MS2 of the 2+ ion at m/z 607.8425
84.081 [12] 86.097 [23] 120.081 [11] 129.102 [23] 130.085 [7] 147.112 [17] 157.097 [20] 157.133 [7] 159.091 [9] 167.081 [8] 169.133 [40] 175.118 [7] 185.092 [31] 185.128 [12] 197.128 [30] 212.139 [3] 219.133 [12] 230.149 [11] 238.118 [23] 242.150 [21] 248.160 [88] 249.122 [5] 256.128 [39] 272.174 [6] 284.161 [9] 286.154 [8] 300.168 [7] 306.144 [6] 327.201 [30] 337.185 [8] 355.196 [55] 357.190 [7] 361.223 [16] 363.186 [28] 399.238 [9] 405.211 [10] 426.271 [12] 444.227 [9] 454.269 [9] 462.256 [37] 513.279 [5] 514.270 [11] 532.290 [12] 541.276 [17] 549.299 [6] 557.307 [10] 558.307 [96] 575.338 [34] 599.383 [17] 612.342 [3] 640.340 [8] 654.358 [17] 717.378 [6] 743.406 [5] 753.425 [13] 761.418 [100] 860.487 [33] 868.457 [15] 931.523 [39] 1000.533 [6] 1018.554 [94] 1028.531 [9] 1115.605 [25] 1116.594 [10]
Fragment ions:
y1: 147.112
y2: 248.160
y3: 363.186
y4: 462.256
y5: 575.338
y6: 761.418
y7: 860.487
y8: 931.523
y9: 1018.554
y10: 1115.605
y10^2: 558.307
b2: 197.128
b3: 284.161
b4: 355.196
b5: 454.269
b6: 640.340
b7: 753.425
y1-H2O: 129.102
y1-NH3: 130.085
y2-H2O: 230.149
y6-H2O: 743.406
y10-H2O^2: 549.299
b4-H2O: 337.185
a2: 169.133
a4: 327.201
a5: 426.271
int(PS-CO): 157.097
int(PS-H2O): 167.081
int(PS): 185.092
int(PSA-H2O): 238.118
int(PSA): 256.128
int(WI-CO): 272.174
int(VW): 286.154
int(WI): 300.168
int(AVW): 357.190
int(VWI): 399.238
int(PSAVW): 541.276
int(PSAVWI): 654.358
imm(K-NH3): 84.081
imm(L/I): 86.097
imm(W): 159.091
Best hit: VPSAVWIVDTK
ID confidence: 99%
Modified residues: none
Elemental formula: C57H91N13O16
Calculated mass: 1213.6707 Da
Explained intensity: 83%
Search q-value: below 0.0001

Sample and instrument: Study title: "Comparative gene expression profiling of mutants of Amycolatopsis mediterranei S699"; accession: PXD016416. The sample material stems from Amycolatopsis mediterranei S699. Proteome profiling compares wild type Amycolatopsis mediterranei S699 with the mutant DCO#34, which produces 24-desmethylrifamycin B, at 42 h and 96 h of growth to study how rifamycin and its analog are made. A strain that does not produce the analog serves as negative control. The sample: material: cells. Digestion: trypsin. The measurements were made on Q Exactive.